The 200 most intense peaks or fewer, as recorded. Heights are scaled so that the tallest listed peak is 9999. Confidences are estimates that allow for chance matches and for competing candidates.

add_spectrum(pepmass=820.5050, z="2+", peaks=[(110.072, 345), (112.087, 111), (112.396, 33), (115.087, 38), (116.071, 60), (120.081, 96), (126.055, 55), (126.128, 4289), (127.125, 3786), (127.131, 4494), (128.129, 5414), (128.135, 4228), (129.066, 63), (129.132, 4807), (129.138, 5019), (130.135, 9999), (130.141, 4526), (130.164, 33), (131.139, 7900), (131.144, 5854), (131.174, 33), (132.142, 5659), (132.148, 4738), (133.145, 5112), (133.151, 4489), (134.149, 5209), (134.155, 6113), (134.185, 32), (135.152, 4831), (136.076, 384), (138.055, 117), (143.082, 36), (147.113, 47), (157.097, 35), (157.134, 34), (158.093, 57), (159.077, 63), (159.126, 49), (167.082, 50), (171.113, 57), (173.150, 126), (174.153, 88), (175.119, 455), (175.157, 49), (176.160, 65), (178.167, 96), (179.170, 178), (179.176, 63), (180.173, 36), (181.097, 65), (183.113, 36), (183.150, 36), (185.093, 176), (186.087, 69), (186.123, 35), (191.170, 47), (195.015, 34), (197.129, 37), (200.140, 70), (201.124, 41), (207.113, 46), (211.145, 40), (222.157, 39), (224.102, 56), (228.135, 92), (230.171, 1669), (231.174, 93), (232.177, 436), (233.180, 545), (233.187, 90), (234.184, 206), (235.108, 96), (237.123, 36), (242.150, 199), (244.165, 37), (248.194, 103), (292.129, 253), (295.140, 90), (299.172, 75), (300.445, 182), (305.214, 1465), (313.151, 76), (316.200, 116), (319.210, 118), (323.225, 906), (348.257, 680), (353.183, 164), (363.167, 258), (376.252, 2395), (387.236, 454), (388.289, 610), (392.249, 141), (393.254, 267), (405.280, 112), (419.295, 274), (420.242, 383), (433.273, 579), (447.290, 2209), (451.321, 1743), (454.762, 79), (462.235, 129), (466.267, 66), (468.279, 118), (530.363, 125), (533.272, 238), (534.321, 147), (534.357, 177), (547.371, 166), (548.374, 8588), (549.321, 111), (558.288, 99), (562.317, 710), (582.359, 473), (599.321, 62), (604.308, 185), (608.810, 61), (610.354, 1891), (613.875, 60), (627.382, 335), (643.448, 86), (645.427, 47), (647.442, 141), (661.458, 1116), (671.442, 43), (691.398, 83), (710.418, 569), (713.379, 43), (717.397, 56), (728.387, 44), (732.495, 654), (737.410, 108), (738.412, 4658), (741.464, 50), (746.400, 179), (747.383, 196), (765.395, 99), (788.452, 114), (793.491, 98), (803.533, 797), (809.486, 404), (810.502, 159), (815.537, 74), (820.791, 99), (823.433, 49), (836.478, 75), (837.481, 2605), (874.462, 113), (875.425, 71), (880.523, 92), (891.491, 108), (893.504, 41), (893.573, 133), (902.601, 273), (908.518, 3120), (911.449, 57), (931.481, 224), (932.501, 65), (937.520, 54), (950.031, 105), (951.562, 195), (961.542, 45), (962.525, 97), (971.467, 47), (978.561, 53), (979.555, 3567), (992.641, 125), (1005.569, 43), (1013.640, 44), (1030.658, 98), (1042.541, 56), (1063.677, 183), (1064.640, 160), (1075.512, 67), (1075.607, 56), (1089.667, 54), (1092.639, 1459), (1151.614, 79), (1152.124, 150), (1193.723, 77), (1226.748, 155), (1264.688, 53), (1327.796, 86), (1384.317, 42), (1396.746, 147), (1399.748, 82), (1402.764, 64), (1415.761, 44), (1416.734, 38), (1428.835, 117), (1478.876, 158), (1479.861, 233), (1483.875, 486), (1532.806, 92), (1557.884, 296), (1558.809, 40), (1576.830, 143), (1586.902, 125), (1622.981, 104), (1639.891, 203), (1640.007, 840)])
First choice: (tmtpro)-AAYQVAALPK(tmtpro) (very high)
Chemical formula: C64[13C]14H128N14[15N]4O19; Intensity explained: 88%; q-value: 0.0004; Protein match: 2-iminobutanoate/2-iminopropanoate deaminase (RIDA, P52758); Protein positions: 108-117; Neutral mass: 1638.995 Da
Peak identities: AA-CO internal at 115.087; reporter ion at 126.128; reporter ion at 127.125; reporter ion at 127.131; reporter ion at 128.129; reporter ion at 128.135; reporter ion at 129.132; reporter ion at 129.138; reporter ion at 130.135; reporter ion at 130.141; reporter ion at 131.139; reporter ion at 131.144; reporter ion at 132.142; reporter ion at 132.148; reporter ion at 133.145; reporter ion at 133.151; reporter ion at 134.149; reporter ion at 134.155; reporter ion at 135.152; imm(Y) at 136.076; AA internal at 143.082; VA internal at 171.113; LP-CO internal at 183.150; QV-CO internal at 200.140; AY-CO internal at 207.113; LP internal at 211.145; QV internal at 228.135; AY internal at 235.108; VAA internal at 242.150; YQ internal at 292.129; QVA internal at 299.172; whole tag at 305.214; a1 at 348.257; AYQ internal at 363.167; b1 at 376.252; a2 at 419.295; b2 at 447.290; y1 at 451.321; AYQV internal at 462.235; y2-H2O at 530.363; y2 at 548.374; a3 at 582.359; b3 at 610.354; y3-H2O at 643.448; y3 at 661.458; a4 at 710.418; y4 at 732.495; b4 at 738.412; y5 at 803.533; a5 at 809.486; b5 at 837.481; a6 at 880.523; b6-NH3 at 891.491; y6 at 902.601; b6 at 908.518; a7 at 951.562; b7-H2O at 961.542; b7-NH3 at 962.525; b7 at 979.555; y7-NH3 at 1013.640; y7 at 1030.658; a8 at 1064.640; b8-NH3 at 1075.607; b8 at 1092.639; y8 at 1193.723; precursor at 1640.007

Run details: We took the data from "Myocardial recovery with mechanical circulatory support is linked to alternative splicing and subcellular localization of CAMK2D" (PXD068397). This sample is of Homo sapiens origin. Proteins were subjected to digestion with trypsin. The data come from Q Exactive HF-X. Note that fragments of known charge are reported as if singly charged.